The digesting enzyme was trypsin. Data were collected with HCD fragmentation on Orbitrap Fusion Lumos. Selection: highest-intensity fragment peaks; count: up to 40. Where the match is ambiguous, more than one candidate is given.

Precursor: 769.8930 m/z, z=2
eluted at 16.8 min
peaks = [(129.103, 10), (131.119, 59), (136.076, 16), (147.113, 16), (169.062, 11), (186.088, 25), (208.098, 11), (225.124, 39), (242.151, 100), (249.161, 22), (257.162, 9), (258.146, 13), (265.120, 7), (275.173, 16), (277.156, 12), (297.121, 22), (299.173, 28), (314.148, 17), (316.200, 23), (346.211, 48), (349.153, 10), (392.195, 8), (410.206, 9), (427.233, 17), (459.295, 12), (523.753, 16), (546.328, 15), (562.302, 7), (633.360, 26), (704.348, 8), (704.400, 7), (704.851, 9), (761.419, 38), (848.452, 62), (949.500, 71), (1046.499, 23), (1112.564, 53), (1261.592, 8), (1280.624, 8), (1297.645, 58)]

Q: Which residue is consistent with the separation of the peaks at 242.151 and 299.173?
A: That is a gap of 57.022, so it matches glycine (G) (residue mass 57.021).

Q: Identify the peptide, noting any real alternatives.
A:
1. LQGQYTSGASSIAQK - confident

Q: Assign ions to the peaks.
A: y1-H2O (129.103), imm Y (136.076), y1 (147.113), int(QG) (186.088), b2-NH3 (225.124), b2 (242.151), y2-H2O (257.162), y2-NH3 (258.146), int(YT) (265.120), y2 (275.173), b3 (299.173), int(QGQ) (314.148), y3 (346.211), int(GQY) (349.153), b4-NH3 (410.206), b4 (427.233), y4 (459.295), y5 (546.328), y6 (633.360), y14-H2O(2+) (704.348), y7 (704.400), y14-H2O(2+) iso1 (704.851), y8 (761.419), y9 (848.452), y10 (949.500), y11 (1112.564), y13-NH3 (1280.624), y13 (1297.645)